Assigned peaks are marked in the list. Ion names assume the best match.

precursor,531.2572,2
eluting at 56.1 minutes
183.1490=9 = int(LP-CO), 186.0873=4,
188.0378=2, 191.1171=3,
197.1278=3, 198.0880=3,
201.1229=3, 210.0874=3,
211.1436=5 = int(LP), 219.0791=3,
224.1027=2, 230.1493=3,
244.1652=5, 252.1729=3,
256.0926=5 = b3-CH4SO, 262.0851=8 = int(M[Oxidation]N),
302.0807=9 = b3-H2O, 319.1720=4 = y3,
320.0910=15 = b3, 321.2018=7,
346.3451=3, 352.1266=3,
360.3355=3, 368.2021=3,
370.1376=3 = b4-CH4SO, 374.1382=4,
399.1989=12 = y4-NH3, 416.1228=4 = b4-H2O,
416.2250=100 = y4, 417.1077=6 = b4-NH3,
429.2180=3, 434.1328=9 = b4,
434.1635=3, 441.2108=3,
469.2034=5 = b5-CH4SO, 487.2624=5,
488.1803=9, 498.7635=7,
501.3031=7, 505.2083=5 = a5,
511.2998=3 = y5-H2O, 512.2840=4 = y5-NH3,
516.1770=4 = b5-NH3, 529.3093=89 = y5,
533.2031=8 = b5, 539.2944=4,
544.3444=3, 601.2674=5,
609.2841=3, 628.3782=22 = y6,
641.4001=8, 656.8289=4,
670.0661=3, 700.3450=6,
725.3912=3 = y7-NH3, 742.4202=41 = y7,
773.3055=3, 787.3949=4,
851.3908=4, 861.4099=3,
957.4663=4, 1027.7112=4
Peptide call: DGM[Oxidation]NVLPSGR
Est. probability: 0.99
Chemical formula: C42H72N14O16S
Calculated monoisotopic mass: 1060.4971 Da
Precursor mass error: +2.5 ppm
Cleavages seen: 5 of 9
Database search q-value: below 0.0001
Protein: magnesium chelatase (bchH-3, H2VFJ9)
Residues: 868-877

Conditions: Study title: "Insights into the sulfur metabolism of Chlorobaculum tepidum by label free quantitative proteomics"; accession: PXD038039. This one is from Chlorobaculum tepidum TLS. Conditions of this sample: material: whole cell lysate; time: 40 hours post incubation. The proteins underwent trypsin digestion. Fragmentation: HCD.